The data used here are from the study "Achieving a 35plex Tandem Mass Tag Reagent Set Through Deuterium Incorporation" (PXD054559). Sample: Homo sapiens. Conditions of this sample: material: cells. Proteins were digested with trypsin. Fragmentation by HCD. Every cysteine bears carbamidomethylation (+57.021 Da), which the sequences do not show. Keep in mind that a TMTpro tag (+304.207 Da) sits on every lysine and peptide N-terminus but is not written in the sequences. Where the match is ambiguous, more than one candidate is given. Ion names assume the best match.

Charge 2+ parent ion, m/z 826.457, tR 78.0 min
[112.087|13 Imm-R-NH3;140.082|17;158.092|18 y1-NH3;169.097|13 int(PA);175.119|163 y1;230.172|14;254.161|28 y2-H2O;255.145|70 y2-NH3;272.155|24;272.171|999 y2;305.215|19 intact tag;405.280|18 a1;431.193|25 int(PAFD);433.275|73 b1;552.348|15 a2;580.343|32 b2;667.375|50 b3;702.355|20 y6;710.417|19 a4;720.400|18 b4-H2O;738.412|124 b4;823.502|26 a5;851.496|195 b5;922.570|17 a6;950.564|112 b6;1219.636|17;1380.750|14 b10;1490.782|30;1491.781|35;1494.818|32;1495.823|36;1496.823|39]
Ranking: {"QFSALVPAFDPR": "99%"}
Modifications: only the fixed ones | Chemical formula: C71[13C]7H119N17[15N]2O20 | Calculated mass: 1650.9054 Da | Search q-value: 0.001 | Organism: Homo sapiens | Order not fixed by the main ion series: P7-D10